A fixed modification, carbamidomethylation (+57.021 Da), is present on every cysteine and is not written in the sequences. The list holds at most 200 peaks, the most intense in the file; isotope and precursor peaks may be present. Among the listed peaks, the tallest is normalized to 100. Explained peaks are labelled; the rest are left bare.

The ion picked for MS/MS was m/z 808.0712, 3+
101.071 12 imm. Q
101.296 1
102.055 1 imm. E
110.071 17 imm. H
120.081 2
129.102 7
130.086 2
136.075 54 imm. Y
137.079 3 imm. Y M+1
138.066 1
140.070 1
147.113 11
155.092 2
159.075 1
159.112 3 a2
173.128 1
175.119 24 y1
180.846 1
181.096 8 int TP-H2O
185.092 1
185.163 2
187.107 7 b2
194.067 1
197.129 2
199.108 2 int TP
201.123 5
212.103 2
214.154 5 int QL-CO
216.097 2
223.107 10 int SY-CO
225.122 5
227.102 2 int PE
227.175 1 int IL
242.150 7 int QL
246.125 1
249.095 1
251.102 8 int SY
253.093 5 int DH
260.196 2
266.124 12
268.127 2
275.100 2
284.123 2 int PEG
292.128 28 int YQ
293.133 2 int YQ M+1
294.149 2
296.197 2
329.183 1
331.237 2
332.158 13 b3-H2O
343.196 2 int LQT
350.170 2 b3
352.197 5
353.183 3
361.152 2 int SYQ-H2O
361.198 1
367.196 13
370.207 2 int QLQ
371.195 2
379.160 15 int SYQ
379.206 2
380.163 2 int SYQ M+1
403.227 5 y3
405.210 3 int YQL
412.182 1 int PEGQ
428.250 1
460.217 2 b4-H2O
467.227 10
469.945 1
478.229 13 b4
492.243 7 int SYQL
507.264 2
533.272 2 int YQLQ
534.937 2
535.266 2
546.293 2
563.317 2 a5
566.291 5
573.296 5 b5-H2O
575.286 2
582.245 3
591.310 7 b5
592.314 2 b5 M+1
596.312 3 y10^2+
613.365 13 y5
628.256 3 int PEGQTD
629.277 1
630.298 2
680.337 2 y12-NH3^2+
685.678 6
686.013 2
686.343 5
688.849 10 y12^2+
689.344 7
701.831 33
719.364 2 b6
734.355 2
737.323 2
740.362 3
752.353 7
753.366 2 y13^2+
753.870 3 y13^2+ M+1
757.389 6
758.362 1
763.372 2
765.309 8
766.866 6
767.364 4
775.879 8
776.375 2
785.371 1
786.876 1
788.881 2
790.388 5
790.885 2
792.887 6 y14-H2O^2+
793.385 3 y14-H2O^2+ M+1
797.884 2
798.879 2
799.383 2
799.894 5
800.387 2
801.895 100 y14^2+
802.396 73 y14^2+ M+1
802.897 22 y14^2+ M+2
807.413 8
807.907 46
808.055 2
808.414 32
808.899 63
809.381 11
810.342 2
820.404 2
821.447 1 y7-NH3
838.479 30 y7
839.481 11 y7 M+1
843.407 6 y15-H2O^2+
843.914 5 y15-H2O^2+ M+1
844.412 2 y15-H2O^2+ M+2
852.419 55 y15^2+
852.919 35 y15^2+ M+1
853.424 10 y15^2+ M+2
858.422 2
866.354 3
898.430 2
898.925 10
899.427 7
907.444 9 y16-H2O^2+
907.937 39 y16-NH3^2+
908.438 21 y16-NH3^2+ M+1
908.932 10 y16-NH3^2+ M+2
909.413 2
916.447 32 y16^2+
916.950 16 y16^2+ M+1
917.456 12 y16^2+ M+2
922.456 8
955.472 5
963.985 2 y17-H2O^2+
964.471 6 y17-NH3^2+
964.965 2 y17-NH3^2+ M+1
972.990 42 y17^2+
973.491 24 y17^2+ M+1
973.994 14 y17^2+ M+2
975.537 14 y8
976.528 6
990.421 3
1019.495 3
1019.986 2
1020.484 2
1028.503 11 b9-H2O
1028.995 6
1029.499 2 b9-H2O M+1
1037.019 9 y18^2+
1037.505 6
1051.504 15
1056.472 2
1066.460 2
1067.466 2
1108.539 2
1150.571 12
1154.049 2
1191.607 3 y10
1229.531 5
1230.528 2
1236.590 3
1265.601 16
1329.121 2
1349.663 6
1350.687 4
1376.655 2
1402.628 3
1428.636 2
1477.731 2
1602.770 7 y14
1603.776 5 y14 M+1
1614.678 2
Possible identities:
#1 VSYQLQTPEGQTDHPQPILDR | confident, 99%
Modifications: none | Theoretical neutral mass: 2421.1925 Da | Mass error: -0.3 ppm | Backbone bonds with an ion: 14 of 20 | From protein: Integrin alpha-E (ITGAE, P38570) | Position in protein: 787-807 | Order taken from the database: V1-S2, G10-Q11, T12-D13, P15-Q16, P17-I18, L19-D20

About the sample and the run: The sample was sourced from Homo sapiens. The sample: fraction: 02. Protease used: trypsin. Fragmented using HCD.